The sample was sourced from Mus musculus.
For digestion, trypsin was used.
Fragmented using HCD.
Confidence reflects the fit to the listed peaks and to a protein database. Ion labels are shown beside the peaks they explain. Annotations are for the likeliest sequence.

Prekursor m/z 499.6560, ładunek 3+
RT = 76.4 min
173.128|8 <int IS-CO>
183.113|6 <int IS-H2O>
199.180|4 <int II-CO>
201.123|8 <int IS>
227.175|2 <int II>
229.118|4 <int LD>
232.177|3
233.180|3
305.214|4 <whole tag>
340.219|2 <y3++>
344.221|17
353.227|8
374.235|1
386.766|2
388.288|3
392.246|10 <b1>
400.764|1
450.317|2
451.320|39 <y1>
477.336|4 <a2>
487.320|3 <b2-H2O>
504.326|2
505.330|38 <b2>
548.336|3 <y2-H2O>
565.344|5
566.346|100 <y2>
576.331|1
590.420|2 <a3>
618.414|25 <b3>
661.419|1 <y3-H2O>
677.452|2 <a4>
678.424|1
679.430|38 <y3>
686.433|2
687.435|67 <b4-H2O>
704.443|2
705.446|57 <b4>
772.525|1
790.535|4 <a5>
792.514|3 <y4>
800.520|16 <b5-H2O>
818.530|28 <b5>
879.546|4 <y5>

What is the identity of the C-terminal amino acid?
Lysine, i.e. K.

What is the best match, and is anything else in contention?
{"[+304.2071]-SIISLLDK[+304.2071]": 0.98}

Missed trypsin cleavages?
It has none.